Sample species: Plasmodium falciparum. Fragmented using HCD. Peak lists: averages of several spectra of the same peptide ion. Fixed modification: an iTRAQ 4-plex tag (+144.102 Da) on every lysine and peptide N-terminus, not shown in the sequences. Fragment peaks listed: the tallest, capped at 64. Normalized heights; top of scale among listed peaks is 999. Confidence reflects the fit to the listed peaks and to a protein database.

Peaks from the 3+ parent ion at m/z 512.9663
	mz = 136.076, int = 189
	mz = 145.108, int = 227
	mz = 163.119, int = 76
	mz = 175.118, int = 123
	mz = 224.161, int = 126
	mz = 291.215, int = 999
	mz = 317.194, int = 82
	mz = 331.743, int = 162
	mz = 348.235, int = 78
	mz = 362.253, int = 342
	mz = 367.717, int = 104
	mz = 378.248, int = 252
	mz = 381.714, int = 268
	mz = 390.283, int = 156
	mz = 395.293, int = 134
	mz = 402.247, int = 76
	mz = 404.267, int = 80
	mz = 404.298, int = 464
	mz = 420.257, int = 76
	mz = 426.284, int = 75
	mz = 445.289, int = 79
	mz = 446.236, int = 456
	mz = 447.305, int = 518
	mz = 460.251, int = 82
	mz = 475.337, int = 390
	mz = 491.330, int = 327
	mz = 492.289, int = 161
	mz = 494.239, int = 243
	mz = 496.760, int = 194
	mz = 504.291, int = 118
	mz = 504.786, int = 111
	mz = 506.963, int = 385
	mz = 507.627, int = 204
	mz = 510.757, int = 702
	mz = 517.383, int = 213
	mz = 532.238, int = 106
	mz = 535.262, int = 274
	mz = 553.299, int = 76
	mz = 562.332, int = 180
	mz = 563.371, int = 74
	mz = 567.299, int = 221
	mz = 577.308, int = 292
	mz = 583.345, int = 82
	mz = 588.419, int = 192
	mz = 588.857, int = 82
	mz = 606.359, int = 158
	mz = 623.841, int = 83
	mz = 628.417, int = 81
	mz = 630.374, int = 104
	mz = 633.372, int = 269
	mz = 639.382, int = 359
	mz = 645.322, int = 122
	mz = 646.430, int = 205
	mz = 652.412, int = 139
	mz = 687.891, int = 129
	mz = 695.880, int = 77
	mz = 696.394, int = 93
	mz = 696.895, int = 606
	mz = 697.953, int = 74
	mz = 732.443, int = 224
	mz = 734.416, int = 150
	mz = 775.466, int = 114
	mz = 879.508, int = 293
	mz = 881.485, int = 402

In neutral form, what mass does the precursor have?
Subtract 1.00728 from the m/z and multiply the result by 3: 1535.877 Da.

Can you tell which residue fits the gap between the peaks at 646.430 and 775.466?
Taking the difference yields 129.036, in agreement with glutamate (E), residue mass 129.043.

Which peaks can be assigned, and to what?
145.108,tag ion
291.215,y1
317.194,b3(2+)
381.714,b4(2+)
404.298,y2
446.236,b5(2+)
506.963,parent-H2O(3+)
510.757,b6(2+)
517.383,y3
567.299,b7(2+)
588.857,y7(2+)
623.841,b8(2+)
628.417,y4-H2O
630.374,y8-H2O(2+)
639.382,y8(2+)
646.430,y4
775.466,y5

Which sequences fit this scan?
DTKEEELLK, probability 0.99

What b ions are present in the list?
b3, b4, b5, b6, b7 and b8.

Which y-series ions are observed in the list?
y1, y2, y3, y4, y5, y7 and y8.